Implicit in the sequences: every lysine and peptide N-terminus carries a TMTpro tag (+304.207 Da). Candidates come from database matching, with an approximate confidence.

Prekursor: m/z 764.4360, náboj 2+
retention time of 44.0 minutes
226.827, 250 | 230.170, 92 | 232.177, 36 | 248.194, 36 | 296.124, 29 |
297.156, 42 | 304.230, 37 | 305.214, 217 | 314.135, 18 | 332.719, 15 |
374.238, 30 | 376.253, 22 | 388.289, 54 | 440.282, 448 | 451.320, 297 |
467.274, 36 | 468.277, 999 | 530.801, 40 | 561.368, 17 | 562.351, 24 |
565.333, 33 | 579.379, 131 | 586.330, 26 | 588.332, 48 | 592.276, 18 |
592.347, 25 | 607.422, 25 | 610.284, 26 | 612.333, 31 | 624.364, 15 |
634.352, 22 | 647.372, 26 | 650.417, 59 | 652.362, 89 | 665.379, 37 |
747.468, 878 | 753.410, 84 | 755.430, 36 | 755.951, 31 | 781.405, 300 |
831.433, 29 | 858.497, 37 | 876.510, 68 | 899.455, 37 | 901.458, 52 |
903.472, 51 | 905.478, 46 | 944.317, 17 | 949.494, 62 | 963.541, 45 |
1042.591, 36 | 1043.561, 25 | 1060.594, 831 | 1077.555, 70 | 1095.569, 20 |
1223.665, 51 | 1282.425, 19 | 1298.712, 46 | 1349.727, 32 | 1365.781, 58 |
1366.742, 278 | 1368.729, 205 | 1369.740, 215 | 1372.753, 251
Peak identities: y(1) +K = 451.320, y(2) +Q = 579.379, y(3) +A = 650.417, y(4) +P = 747.468, y(4)(2+) = 374.238, y(5) +E = 876.510, y(6) +S = 963.541, y(7) +P = 1060.594, y(7)(2+) = 530.801, b(1) +Y = 468.277, b(2) +P = 565.333, b(3) +S = 652.362, b(4) +E = 781.405, b(6) +PA = 949.494, b(7) +Q = 1077.555, y(2)-H2O = 561.368, y(2)-NH3 = 562.351, y(5)-H2O = 858.497, y(7)-H2O = 1042.591, y(7)-NH3 = 1043.561, b(3)-H2O = 634.352, a(1) = 440.282, a(3) = 624.364, a(4) = 753.410, p-H2O(2+) = 755.430, internal-PSE-H2O = 296.124, internal-PAQ = 297.156, internal-PSE = 314.135, internal-PSEPAQ = 610.284, cleaved tag = 305.214
Peptide matches:
1. YPSEPAQK	secure, 99%
Monoisotopic mass: 1526.8590 Da
Share of listed intensity explained: 69%
Bonds covered: 7 of 7
Protein match: Protease (Bd1077, Q6MNZ5)
Protein positions: 269-276
Species: Bdellovibrio bacteriovorus
Observed mass: 1526.857 Da

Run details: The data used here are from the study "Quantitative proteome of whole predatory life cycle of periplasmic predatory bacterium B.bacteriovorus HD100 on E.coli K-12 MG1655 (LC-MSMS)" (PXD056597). The sample material stems from Bdellovibrio bacteriovorus HD100. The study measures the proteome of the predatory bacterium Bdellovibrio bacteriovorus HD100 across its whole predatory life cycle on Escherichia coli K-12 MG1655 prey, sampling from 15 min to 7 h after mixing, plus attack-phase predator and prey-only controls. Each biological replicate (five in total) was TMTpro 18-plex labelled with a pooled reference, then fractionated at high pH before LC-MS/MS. Experimental condition: strain: HD100 and K-12 MG1655; material: cell pellet; genotype: wild type; medium: Ca/HEPES buffer. Proteins were proteolysed with trypsin. The instrument was Orbitrap Fusion Lumos.